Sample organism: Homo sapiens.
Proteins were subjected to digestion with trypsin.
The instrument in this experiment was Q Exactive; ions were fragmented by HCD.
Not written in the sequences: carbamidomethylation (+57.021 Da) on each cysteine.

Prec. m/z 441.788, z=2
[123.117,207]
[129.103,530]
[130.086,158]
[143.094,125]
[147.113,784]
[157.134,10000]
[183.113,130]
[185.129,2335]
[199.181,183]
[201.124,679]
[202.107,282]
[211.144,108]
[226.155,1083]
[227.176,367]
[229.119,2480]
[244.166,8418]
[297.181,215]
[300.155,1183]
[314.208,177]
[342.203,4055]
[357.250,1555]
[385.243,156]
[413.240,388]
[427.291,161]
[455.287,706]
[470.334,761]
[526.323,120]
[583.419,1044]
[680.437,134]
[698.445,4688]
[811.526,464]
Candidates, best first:
#1 ALDLLLPK	0.99
Mods: none
Molecular formula: C42H75N9O11
Bond coverage: 7 of 7
Peak labels: 129.103 -> y1-18 | 130.086 -> y1-17 | 147.113 -> y1 | 157.134 -> a2 | 185.129 -> b2 | 199.181 -> internal LL-28 | 201.124 -> internal LD-28 | 211.144 -> internal LP | 226.155 -> y2-18 | 227.176 -> internal LL | 229.119 -> internal LD | 244.166 -> y2 | 300.155 -> b3 | 342.203 -> internal LDL | 357.250 -> y3 | 385.243 -> a4 | 413.240 -> b4 | 455.287 -> internal LDLL | 470.334 -> y4 | 526.323 -> b5 | 583.419 -> y5 | 680.437 -> y6-18 | 698.445 -> y6 | 811.526 -> y7